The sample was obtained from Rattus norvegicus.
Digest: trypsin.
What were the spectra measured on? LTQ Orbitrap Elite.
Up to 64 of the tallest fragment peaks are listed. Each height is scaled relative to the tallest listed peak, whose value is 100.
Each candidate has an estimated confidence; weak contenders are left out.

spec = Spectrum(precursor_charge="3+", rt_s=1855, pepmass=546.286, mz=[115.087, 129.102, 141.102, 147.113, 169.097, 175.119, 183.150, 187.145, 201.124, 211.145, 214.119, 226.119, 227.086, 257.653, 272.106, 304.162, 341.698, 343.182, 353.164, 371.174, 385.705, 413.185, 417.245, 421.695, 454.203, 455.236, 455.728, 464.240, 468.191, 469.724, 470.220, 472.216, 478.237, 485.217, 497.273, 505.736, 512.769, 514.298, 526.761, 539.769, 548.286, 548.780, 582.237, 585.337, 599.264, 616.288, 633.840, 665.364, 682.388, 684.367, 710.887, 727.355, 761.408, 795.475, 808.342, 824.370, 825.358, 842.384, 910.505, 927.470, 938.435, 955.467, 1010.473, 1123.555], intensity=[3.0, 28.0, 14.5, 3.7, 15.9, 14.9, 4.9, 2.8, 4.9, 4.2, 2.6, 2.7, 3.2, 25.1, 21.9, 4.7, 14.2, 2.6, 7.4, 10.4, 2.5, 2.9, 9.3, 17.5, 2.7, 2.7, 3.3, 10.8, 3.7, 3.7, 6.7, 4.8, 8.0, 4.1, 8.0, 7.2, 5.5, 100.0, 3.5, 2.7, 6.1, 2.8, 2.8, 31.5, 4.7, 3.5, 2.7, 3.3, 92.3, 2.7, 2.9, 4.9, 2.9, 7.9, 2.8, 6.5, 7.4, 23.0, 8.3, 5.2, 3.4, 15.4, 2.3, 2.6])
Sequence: C[+39.9949]KVNNKDLPAPIER
Certainty: 75%
Other candidates: none
Measured neutral mass: 1635.836 Da
Explained peaks: int. PA-28 (141.10), int. PA (169.10), y1 (175.12), int. LP-28 (183.15), int. LP (211.15), int. VN (214.12), y4^2+ (257.65), b2 (272.11), y2 (304.16), y6^2+ (341.70), a3 (343.18), b3-18 (353.16), b3 (371.17), b7-17^2+ (413.19), y3 (417.25), b7^2+ (421.70), b4-17 (468.19), b8-17^2+ (469.72), int. NNKD (472.22), b8^2+ (478.24), b4 (485.22), y4-17 (497.27), y4 (514.30), b9^2+ (526.76), b5-17 (582.24), y5 (585.34), b5 (599.26), y11^2+ (633.84), y6-17 (665.36), y6 (682.39), b6 (727.36), y7 (795.48), b7-18 (824.37), b7-17 (825.36), b7 (842.38), y8 (910.51), a8 (927.47), b8-17 (938.44), b8 (955.47), b10 (1123.56)